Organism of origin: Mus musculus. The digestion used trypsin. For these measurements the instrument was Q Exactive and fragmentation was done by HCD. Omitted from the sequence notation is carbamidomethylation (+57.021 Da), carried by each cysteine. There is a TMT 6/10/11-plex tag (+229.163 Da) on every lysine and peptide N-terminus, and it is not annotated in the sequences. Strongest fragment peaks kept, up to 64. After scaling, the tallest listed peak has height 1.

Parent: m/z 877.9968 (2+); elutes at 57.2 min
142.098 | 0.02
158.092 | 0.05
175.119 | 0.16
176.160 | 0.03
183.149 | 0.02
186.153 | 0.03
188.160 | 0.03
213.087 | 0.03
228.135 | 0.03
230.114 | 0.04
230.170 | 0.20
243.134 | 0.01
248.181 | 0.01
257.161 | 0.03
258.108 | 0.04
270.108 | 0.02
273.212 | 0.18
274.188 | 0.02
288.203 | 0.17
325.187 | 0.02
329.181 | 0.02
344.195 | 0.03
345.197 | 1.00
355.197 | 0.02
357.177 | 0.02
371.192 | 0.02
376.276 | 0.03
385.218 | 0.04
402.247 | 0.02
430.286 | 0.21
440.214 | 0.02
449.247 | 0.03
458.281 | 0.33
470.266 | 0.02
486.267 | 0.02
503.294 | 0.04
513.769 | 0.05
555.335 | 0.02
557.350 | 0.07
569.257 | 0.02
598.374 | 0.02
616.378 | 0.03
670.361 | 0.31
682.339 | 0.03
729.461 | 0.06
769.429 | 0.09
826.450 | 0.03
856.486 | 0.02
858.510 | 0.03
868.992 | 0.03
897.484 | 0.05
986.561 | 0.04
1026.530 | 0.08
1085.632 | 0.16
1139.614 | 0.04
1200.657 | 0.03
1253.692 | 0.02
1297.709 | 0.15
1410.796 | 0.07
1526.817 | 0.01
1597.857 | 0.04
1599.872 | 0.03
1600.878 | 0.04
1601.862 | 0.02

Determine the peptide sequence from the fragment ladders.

Precursor m/z = 877.9968, charge = 2+, neutral mass = 1753.979 Da.

Take water plus a proton (19.018) as the start and read the y series from the C-terminus:
y1 175.119: +156.101 = R
y2 274.188: +99.069 = V
y3 402.247: +128.059 = Q
y4 503.294: +101.047 = T
y5 616.378: +113.084 = L/I
y6 729.461: +113.083 = L/I
y7 858.510: +129.049 = E
y8 986.561: +128.051 = Q
y9 1085.632: +99.071 = V
y10 1200.657: +115.025 = D
y11 1297.709: +97.052 = P
y12 1410.796: +113.087 = L/I
Remainder from the last y ion to MH+: 344.19 = D with the terminal +229.16

From a start of one proton (1.007), the b ions read from the N-terminal end:
b1 345.197: +344.190 = D with the terminal +229.16
b2 458.281: +113.084 = L/I
b3 555.335: +97.054 = P
b4 670.361: +115.026 = D
b5 769.429: +99.068 = V
b6 897.484: +128.055 = Q
b7 1026.530: +129.046 = E
b8 1139.614: +113.084 = L/I

Sequence matched: DLPDVQELITQVR (theoretical mass 1753.978 Da). The ladders do not distinguish L from I.

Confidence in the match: very strong, 99%
Identified fragments: y1-NH3 (158.09); y1 (175.12); int(PD) (213.09); int(VQ) (228.14); int(TQ) (230.11); cleaved tag (230.17); int(EL) (243.13); y2-NH3 (257.16); int(QE) (258.11); y2 (274.19); int(TQV) (329.18); b1 (345.20); int(VQE) (357.18); int(QEL) (371.19); y3-NH3 (385.22); y3 (402.25); a2 (430.29); int(PDVQ) (440.21); b2 (458.28); y4-NH3 (486.27); y4 (503.29); b3 (555.34); int(PDVQE) (569.26); y5 (616.38); b4 (670.36); int(PDVQEL) (682.34); y6 (729.46); b5 (769.43); y7 (858.51); precursor-H2O++ (868.99); b6 (897.48); y8 (986.56); b7 (1026.53); y9 (1085.63); b8 (1139.61); y10 (1200.66); y11 (1297.71); y12 (1410.80)